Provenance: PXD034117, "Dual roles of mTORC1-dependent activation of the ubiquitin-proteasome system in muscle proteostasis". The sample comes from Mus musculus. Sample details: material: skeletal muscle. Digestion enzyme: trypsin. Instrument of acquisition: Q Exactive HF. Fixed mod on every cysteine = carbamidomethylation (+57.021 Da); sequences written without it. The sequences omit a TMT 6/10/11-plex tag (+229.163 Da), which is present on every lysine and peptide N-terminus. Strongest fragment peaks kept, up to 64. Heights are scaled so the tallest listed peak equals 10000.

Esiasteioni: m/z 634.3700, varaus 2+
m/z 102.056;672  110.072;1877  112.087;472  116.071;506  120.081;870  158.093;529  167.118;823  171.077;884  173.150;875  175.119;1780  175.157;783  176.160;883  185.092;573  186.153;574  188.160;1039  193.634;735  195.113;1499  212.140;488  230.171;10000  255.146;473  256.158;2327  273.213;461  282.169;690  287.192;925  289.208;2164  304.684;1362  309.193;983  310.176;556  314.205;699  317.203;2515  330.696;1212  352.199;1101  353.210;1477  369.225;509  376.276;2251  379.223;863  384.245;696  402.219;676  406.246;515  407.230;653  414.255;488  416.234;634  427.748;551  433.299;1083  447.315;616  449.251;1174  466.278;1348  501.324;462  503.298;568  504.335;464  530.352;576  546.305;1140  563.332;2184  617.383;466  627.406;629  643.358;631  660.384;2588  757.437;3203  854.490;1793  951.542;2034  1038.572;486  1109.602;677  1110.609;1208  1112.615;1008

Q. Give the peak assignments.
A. 112.087 imm R-NH3; 158.093 y1-NH3+; 175.119 y1+; 230.171 whole tag; 255.146 y2-NH3+; 282.169 y5++; 289.208 a1+; 317.203 b1+; 330.696 y6++; 352.199 y3-NH3+; 369.225 y3+; 379.223 y7++; 414.255 b2+; 427.748 y8++; 449.251 y4-NH3+; 466.278 y4+; 546.305 y5-NH3+; 563.332 y5+; 643.358 y6-NH3+; 660.384 y6+; 757.437 y7+; 854.490 y8+; 951.542 y9+

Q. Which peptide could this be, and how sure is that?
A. {"SPPPPPPPPR": "very likely"}

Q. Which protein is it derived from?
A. Sickle tail protein (Skt, A2AQ25), residues 1049 to 1058; it is shared, with other genes numbering 1.

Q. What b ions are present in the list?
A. b1 and b2.

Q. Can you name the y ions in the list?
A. y1, y3, y4, y5, y6, y7, y8 and y9.

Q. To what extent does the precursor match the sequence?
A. Taking 634.3716 as the calculated m/z, the error equals -2.6 ppm.